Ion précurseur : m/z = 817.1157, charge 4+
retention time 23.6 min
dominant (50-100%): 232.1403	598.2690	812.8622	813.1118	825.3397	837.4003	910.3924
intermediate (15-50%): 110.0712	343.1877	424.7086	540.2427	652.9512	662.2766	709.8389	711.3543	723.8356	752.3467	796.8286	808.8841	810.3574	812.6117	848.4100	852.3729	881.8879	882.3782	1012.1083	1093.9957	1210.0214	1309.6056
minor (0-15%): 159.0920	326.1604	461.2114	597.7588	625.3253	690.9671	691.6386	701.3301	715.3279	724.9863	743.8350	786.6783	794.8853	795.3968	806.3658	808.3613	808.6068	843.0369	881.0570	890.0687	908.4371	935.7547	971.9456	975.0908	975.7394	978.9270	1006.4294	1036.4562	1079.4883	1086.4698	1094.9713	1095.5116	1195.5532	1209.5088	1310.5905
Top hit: WRPGQPDAWTNHGLGPGDEDC(cam)AHLHNDGR, firm, 99%
Chemical formula: C138H197N47O45S
Theoretical neutral mass: 3264.4292 Da
Cleavages seen: 19 of 28
Measured neutral mass: 3264.434 Da
Assigned peaks: y2 at 232.14 | y4 at 461.21 | y5 at 598.27 | y6 at 711.35 | y7 at 848.41 | y7(2+) at 424.71 | y9 at 1079.49 | y9(2+) at 540.24 | y10(2+) at 597.76 | y11(2+) at 662.28 | y14(2+) at 796.83 | y15(2+) at 825.34 | y16(2+) at 881.89 | y17(2+) at 910.39 | y18(2+) at 978.93 | y18(3+) at 652.95 | y19(3+) at 690.97 | y20(2+) at 1086.47 | y21(3+) at 786.68 | y22(3+) at 810.36 | y24(3+) at 881.06 | y27(3+) at 975.09 | b2 at 343.19 | b5 at 625.33 | b7 at 837.40 | b8 at 908.44 | b10 at 1195.55 | b11 at 1309.61 | b12(2+) at 723.84 | b13(2+) at 752.35 | b14(2+) at 808.88 | b18(2+) at 971.95 | b19(2+) at 1036.46 | b20(2+) at 1094.00 | b22(2+) at 1209.51 | b23(3+) at 852.37 | b24(3+) at 890.07 | b25(3+) at 935.75 | b27(3+) at 1012.11 | b2-NH3 at 326.16 | b12-NH3(2+) at 715.33 | b13-NH3(2+) at 743.84 | parent-H2O(4+) at 812.61 | parent-NH3(4+) at 812.86 | immonium H at 110.07 | immonium W at 159.09 | parent-NH3(4+) isotope at 813.11

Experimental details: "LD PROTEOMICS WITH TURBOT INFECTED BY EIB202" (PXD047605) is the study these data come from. Source species: Scophthalmus maximus. Conditions of this sample: material: liver lipid droplets; time: 48 hours post-injection; treatment: PBS injection (control). Digestion of the proteins employed trypsin. MS2 spectra: HCD, acquired on Q Exactive HF.